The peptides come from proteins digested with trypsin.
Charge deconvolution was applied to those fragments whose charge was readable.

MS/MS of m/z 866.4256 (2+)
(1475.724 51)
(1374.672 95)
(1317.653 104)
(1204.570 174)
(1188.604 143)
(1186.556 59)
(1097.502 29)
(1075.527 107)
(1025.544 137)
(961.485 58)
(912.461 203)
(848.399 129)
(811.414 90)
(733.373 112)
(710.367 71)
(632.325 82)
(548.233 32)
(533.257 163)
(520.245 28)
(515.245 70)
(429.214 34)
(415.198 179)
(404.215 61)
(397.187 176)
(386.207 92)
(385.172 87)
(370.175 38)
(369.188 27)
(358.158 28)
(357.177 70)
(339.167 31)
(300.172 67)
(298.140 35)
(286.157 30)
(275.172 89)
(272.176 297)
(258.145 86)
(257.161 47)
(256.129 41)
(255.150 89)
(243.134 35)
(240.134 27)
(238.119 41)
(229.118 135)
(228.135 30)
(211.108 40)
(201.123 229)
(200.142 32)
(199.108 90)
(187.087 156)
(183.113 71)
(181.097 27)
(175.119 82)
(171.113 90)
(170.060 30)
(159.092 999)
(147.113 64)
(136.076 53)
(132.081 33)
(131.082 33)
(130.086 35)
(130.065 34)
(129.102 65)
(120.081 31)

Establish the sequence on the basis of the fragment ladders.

The 2+ precursor ion, m/z 866.4256, has neutral mass 1730.837 Da.

y ladder, starting at 19.018 for water plus a proton, read from the C-terminus:
y1 147.113: +128.095 = K
y2 275.172: +128.059 = Q
y3 404.215: +129.043 = E
y4 533.257: +129.042 = E
y5 632.325: +99.068 = V
y6 733.373: +101.048 = T
y7 848.399: +115.026 = D
y8 961.485: +113.086 = L/I
y9 1075.527: +114.042 = N
y10 1204.570: +129.043 = E
y11 1317.653: +113.083 = L/I
Gap between the last y ion and the whole peptide (MH+): 414.19 = an open gap

The b ladder begins at 1.007 (a proton) and is read from the N-terminus:
b2 229.118: +228.111 = a mass that would fit D + L/I, or E + V, or M + P
b3 415.198: +186.080 = W

These steps get as far as {228.111}WLENLDTVEEQK, leaving the gaps open. L is written for L/I.

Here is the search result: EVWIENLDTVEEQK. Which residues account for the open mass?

228.111: EV, 228.111 by calculation
Calculated mass 1730.836 Da; observed 1730.837 Da.

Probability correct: 99%
Marked peaks:
m/z 147.11: y_1
m/z 275.17: y_2
m/z 404.22: y_3
m/z 533.26: y_4
m/z 632.33: y_5
m/z 733.37: y_6
m/z 848.40: y_7
m/z 961.49: y_8
m/z 1075.53: y_9
m/z 1204.57: y_10
m/z 1317.65: y_11
m/z 229.12: b_2
m/z 415.20: b_3
m/z 129.10: y_1-H2O
m/z 130.09: y_1-NH3
m/z 257.16: y_2-H2O
m/z 258.15: y_2-NH3
m/z 386.21: y_3-H2O
m/z 515.25: y_4-H2O
m/z 1186.56: y_10-H2O
m/z 211.11: b_2-H2O
m/z 397.19: b_3-H2O
m/z 201.12: a_2
m/z 228.14: internal NL
m/z 243.13: internal IE
m/z 272.18: internal WI-CO
m/z 286.16: internal VW
m/z 300.17: internal WI
m/z 339.17: internal IEN-H2O
m/z 357.18: internal IEN
m/z 358.16: internal VEE
m/z 429.21: internal WIE
m/z 159.09: immonium W